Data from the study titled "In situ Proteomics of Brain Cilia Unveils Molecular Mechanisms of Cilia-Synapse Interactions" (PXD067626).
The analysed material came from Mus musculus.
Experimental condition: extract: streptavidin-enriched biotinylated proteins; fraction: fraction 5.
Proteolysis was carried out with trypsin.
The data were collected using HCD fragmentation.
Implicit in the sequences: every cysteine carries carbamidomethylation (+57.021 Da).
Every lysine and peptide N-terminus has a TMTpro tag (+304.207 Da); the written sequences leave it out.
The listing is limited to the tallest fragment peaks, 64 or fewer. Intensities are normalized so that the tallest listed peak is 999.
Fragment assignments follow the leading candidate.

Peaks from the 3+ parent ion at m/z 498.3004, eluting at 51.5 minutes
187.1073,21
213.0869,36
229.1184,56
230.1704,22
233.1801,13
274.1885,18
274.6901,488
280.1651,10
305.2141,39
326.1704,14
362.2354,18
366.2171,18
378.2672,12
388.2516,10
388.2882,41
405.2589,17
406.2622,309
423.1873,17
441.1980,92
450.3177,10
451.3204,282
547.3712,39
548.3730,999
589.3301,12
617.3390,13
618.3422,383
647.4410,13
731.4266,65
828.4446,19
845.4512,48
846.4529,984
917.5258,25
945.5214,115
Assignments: 213.0869 = PD internal; 229.1184 = DL internal; 274.6901 = y2++; 305.2141 = intact tag; 326.1704 = PDL internal; 378.2672 = a1; 406.2622 = b1; 441.1980 = PDLD internal; 451.3204 = y1; 548.3730 = y2; 618.3422 = b3; 647.4410 = y3; 731.4266 = b4; 828.4446 = b5-H2O; 846.4529 = b5; 917.5258 = a6; 945.5214 = b6
Leading candidate: TPDLDVPK
Estimated confidence: high
Modified residues: only the fixed ones; Formula: C55[13C]14H115N11[15N]4O20; Error: -0.0 ppm; Bond coverage: 6 of 7; Precursor neutral mass: 1491.879 Da